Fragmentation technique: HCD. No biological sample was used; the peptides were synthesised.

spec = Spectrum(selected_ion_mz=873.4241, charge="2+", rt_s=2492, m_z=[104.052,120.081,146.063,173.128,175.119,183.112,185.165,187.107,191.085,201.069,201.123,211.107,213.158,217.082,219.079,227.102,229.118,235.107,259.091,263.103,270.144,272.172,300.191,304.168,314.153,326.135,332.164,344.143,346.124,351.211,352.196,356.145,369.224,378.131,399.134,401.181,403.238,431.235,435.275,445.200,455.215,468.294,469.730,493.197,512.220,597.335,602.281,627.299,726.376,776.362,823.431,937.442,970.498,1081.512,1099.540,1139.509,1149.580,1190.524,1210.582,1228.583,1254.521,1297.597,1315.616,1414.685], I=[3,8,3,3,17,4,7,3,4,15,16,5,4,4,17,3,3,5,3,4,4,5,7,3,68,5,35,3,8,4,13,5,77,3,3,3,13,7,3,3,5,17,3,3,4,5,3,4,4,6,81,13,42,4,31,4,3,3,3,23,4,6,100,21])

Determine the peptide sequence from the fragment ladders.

The neutral mass calculated from the precursor m/z 873.4241 and charge 2+ is 1744.834 Da.

Stepping through the y ions from the C-terminus, beginning from water plus a proton (19.018):
y1 175.119: +156.101 = R
y2 272.172: +97.053 = P
y3 369.224: +97.052 = P
y4 468.294: +99.070 = V
y5 597.335: +129.041 = E
y6 726.376: +129.041 = E
y7 823.431: +97.055 = P
y8 970.498: +147.067 = F
y9 1099.540: +129.042 = E
y10 1228.583: +129.043 = E
y11 1315.616: +87.033 = S
y12 1414.685: +99.069 = V
Going from the last y ion to the whole peptide (MH+): 331.16 = a gap, left open

b series, reading in from the N-terminus, initial value a proton (1.007):
b2 219.079: +218.072 = perhaps A + M(+15.99), or M + S (order unknown)
b3 332.164: +113.085 = L/I
b4 431.235: +99.071 = V

Partial sequence: (218.072 Da)LVSEEFPEEVPPR. Leu and Ile weigh the same, so both are written L.

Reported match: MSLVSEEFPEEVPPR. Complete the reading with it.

The gap of 218.072 is MS, calculated 218.073.
Calculated mass 1744.834 Da; observed 1744.834 Da.

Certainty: almost certain
Peak labels: 175.119 -> y1, 272.172 -> y2, 369.224 -> y3, 468.294 -> y4, 597.335 -> y5, 726.376 -> y6, 823.431 -> y7, 970.498 -> y8, 1099.540 -> y9, 1228.583 -> y10, 1315.616 -> y11, 1414.685 -> y12, 219.079 -> b2, 332.164 -> b3, 431.235 -> b4, 351.211 -> y3-H2O, 352.196 -> y3-NH3, 1210.582 -> y10-H2O, 1297.597 -> y11-H2O, 201.069 -> b2-H2O, 314.153 -> b3-H2O, 191.085 -> a2, 304.168 -> a3, 403.238 -> a4, 173.128 -> SL-CO internal, 183.112 -> SL-H2O internal, 185.165 -> LV-CO internal, 187.107 -> VS internal, 201.123 -> SL internal, 211.107 -> EV-H2O internal, 213.158 -> LV internal, 217.082 -> SE internal, 227.102 -> PE internal, 229.118 -> EV internal, 259.091 -> EE internal, 300.191 -> SLV internal, 346.124 -> SEE internal, 356.145 -> PEE internal, 455.215 -> PEEV internal, 104.052 -> Imm-M, 120.081 -> Imm-F